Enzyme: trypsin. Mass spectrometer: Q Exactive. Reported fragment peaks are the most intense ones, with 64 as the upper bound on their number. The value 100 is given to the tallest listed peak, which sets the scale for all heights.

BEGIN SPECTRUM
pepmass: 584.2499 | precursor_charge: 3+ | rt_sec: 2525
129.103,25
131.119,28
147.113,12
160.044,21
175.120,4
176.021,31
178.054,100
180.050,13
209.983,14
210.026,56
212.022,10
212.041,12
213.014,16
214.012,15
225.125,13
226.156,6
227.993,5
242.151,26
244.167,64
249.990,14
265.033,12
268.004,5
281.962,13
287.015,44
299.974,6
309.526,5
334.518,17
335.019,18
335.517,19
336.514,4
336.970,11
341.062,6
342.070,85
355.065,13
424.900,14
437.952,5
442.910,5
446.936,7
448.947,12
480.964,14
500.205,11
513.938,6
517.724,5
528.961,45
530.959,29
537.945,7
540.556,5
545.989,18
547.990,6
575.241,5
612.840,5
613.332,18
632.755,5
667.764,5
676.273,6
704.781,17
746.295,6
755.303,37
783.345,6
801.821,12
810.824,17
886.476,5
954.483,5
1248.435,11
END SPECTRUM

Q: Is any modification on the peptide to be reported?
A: Yes. Reportable: carbamidomethylation on C11.

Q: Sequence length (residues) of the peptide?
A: Length: 15 residues.

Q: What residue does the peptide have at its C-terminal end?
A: Lysine (K)

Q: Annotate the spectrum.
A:
ion	m/z
y1	147.113
y2	244.167
y6	783.345
y8^2	517.724
y9^2	575.241
y10^2	632.755
y11^2	676.273
y12^2	704.781
y13^2	755.303
b2	242.151
y1-H2O	129.103
y2-H2O	226.156
y11-NH3^2	667.764
y13-H2O^2	746.295
y14-NH3^2	810.824
b2-NH3	225.125

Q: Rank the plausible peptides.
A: LQTGSDDNHDC[+57.0215]YTPK - 99%

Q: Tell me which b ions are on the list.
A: b2.

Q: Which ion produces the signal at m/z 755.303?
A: It is y13^2 at m/z 755.303: the last 13 residues (TGSDDNHDCYTPK), charge 2+.

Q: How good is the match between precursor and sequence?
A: Compared with the calculated m/z (584.2494), the error amounts to +0.8 ppm.

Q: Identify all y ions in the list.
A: y1, y2, y6, y8, y9, y10, y11, y12 and y13.